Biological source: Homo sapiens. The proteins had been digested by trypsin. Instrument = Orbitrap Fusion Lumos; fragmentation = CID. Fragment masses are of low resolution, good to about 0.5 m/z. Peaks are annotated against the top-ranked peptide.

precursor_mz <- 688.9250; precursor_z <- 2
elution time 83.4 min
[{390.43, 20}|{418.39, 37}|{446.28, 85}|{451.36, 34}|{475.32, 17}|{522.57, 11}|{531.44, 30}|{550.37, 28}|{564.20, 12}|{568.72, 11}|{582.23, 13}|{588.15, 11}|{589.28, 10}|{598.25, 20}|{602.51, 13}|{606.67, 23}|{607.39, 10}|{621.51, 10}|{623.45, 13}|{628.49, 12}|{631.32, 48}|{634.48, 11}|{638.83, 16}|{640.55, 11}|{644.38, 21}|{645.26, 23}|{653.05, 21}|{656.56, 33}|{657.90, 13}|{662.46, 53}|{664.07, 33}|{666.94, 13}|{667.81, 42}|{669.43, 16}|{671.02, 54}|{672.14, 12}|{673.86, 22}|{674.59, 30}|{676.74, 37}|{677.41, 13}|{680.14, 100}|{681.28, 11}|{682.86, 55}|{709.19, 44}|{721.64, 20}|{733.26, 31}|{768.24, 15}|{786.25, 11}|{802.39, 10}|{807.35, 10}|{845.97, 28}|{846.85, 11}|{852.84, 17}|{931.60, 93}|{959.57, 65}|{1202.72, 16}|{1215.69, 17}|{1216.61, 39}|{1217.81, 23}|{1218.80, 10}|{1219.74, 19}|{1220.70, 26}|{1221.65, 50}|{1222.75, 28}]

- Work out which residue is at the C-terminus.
  Arginine (R).

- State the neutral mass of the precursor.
  The m/z less the proton mass (1.00728), all multiplied by 2, is 1375.835 Da.

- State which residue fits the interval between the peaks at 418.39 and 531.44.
  Gap 113.05: leucine or isoleucine (L/I), residue mass 113.08.

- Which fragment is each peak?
  - y4, 446.28
- y6, 662.46
- y7, 733.26
- y9, 959.57
- b1, 418.39
- b2, 531.44
- b6, 931.60
- b9, 1202.72
- y6-H2O or b3, 644.38
- precursor-H2O++, 680.14

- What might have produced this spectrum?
  #1 [TMTpro]-ILIATDLASR [95%]

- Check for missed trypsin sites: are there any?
  No site was missed.